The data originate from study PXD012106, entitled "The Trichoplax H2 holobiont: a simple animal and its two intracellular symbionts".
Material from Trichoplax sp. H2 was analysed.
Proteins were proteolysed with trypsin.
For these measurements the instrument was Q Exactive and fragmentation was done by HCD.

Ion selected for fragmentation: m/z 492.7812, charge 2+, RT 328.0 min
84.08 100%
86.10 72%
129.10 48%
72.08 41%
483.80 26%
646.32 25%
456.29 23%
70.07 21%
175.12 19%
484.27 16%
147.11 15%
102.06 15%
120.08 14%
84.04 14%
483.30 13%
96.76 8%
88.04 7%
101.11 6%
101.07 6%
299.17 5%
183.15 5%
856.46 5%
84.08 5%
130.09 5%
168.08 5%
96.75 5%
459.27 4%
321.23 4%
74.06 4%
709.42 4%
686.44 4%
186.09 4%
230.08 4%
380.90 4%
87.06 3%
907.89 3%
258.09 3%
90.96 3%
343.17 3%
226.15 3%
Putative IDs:
- KPIPC[Carbamidomethyl]LEK - 0.90
Modifications: carbamidomethylation on C5
Calculated mass: 983.5474 Da
Explained intensity: 61%
Backbone bonds with an ion: 4 of 7
Residues whose order the peaks leave open: P4-E7
Peaks accounted for: 147.11 -> y1, 646.32 -> y5, 856.46 -> y7, 226.15 -> b2, 129.10 -> y1-H2O, 130.09 -> y1-NH3, 321.23 -> b3-H2O, 101.11 -> a1, 484.27 -> parent-NH3++, 70.07 -> Imm-P, 84.04 -> Imm-E-H2O, 84.08 -> Imm-K-NH3, 86.10 -> Imm-L/I, 102.06 -> Imm-E